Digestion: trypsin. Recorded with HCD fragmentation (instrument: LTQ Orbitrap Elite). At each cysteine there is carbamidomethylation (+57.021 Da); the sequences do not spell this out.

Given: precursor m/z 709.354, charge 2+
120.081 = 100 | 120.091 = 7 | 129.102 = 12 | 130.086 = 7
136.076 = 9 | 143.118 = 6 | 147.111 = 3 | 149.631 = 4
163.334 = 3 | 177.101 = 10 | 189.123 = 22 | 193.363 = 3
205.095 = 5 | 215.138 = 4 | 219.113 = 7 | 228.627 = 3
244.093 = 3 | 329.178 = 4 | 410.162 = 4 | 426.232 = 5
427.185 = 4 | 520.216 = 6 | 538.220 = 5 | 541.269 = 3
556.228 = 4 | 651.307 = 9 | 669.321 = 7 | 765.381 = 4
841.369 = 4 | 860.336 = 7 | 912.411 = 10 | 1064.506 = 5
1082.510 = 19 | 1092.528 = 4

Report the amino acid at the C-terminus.
Valine (V).

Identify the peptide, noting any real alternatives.
EGGPSQIGDALGFAV - secure

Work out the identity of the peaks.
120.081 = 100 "imm F" | 120.091 = 7 "?" | 129.102 = 12 "?" | 130.086 = 7 "?"
136.076 = 9 "?" | 143.118 = 6 "?" | 147.111 = 3 "?" | 149.631 = 4 "?"
163.334 = 3 "?" | 177.101 = 10 "int GF-CO" | 189.123 = 22 "y2" | 193.363 = 3 "?"
205.095 = 5 "int GF" | 215.138 = 4 "?" | 219.113 = 7 "int FA" | 228.627 = 3 "?"
244.093 = 3 "b3" | 329.178 = 4 "?" | 410.162 = 4 "b5-H2O" | 426.232 = 5 "int PSQI"
427.185 = 4 "?" | 520.216 = 6 "?" | 538.220 = 5 "b6-H2O" | 541.269 = 3 "?"
556.228 = 4 "b6" | 651.307 = 9 "b7-H2O" | 669.321 = 7 "b7" | 765.381 = 4 "?"
841.369 = 4 "b9" | 860.336 = 7 "?" | 912.411 = 10 "b10" | 1064.506 = 5 "b12-H2O"
1082.510 = 19 "b12" | 1092.528 = 4 "?"

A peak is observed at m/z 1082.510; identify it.
The identity of the m/z 1082.510 peak is b12: the first 12 residues (EGGPSQIGDALG), charge 1+.